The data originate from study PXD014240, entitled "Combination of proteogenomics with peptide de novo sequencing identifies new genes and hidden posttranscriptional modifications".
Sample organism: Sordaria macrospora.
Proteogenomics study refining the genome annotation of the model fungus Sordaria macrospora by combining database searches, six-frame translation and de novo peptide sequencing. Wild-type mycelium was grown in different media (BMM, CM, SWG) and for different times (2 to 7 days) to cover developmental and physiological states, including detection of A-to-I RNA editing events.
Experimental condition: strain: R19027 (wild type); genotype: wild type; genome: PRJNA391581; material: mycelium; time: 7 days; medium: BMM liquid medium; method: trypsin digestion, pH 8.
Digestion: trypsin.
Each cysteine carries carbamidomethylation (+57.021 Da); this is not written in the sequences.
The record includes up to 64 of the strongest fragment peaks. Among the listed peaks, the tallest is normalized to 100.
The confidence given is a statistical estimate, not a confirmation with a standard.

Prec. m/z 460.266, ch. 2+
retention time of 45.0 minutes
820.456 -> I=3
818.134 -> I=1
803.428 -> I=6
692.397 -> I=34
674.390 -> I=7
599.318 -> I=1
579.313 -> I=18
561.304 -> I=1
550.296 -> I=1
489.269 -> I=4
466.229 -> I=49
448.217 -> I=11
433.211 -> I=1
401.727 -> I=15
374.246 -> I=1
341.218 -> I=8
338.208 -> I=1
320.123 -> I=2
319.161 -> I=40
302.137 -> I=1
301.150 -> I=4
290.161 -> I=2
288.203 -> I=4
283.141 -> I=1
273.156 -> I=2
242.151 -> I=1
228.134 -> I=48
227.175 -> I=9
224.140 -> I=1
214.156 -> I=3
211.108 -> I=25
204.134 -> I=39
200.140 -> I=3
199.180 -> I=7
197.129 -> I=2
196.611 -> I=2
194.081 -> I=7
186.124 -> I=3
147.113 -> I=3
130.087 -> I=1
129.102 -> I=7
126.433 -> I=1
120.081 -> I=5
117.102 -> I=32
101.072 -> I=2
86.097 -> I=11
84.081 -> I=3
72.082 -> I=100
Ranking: {"VQLIFN[+0.9840]GK": "99%"}
Formula: C43H70N10O12
Intensity explained: 85%
Protein match: Alanine--tRNA ligase (ALA1, A0A8S8ZG11)
Species: Sordaria macrospora
Residues whose order the peaks leave open: none
Assigned peaks:
820.456 -> I=3 = y7
818.134 -> I=1 = n/a
803.428 -> I=6 = y7-17
692.397 -> I=34 = y6
674.390 -> I=7 = n/a
599.318 -> I=1 = n/a
579.313 -> I=18 = y5
561.304 -> I=1 = n/a
550.296 -> I=1 = n/a
489.269 -> I=4 = LIFN[+0.9840] internal
466.229 -> I=49 = y4
448.217 -> I=11 = y4-18
433.211 -> I=1 = IFN[+0.9840]G internal
401.727 -> I=15 = n/a
374.246 -> I=1 = LIF internal
341.218 -> I=8 = b3
338.208 -> I=1 = n/a
320.123 -> I=2 = FN[+0.9840]G internal
319.161 -> I=40 = y3
302.137 -> I=1 = y3-17
301.150 -> I=4 = y3-18
290.161 -> I=2 = y5(2+)
288.203 -> I=4 = n/a
283.141 -> I=1 = n/a
273.156 -> I=2 = n/a
242.151 -> I=1 = QL internal
228.134 -> I=48 = b2
227.175 -> I=9 = LI internal
224.140 -> I=1 = n/a
214.156 -> I=3 = QL-28 internal
211.108 -> I=25 = b2-17
204.134 -> I=39 = y2
200.140 -> I=3 = a2
199.180 -> I=7 = LI-28 internal
197.129 -> I=2 = n/a
196.611 -> I=2 = n/a
194.081 -> I=7 = n/a
186.124 -> I=3 = y2-18
147.113 -> I=3 = y1
130.087 -> I=1 = y1-17
129.102 -> I=7 = y1-18
126.433 -> I=1 = n/a
120.081 -> I=5 = immonium F
117.102 -> I=32 = n/a
101.072 -> I=2 = immonium Q
86.097 -> I=11 = immonium L/I
84.081 -> I=3 = immonium K-17
72.082 -> I=100 = immonium V